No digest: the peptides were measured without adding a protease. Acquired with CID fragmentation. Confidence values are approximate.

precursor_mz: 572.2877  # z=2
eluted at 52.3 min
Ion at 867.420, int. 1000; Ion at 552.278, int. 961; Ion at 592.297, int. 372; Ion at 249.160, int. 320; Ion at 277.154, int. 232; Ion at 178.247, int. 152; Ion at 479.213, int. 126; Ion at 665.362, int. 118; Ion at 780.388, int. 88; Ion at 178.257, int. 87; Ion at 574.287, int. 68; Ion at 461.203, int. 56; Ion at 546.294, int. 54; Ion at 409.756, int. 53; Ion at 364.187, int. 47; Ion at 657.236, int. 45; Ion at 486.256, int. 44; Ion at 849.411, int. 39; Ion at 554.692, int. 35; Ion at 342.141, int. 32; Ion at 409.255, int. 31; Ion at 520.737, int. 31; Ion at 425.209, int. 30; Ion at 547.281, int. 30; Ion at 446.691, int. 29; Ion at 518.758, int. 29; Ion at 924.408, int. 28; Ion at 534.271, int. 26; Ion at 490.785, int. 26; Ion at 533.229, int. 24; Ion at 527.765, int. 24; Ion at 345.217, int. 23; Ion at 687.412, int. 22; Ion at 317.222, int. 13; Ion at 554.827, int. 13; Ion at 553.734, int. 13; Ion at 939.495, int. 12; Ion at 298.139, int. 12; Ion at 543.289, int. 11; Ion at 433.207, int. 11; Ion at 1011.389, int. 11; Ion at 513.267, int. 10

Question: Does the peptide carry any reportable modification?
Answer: Modifications to report: none.

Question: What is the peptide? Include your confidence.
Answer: YLSDIPLHDA (prob. 99%)

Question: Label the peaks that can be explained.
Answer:
- 867.420: y8
- 552.278: y5
- 592.297: b5
- 249.160: a2
- 277.154: b2
- 479.213: b4
- 665.362: y6
- 780.388: y7
- 574.287: b5-H2O
- 461.203: b4-H2O
- 364.187: b3
- 849.411: y8-H2O
- 342.141: y3
- 425.209: y8-H2O^2
- 518.758: b9-H2O^2
- 534.271: y5-H2O
- 527.765: b9^2
- 939.495: b8

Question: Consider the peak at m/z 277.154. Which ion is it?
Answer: That's b2 at m/z 277.154, in other words the first 2 residues (YL), charge 1+.

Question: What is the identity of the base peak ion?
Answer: The ion at m/z 867.420 is y8, corresponding to the last 8 residues (SDIPLHDA), charge 1+.

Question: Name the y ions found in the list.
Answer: y3, y5, y6, y7 and y8.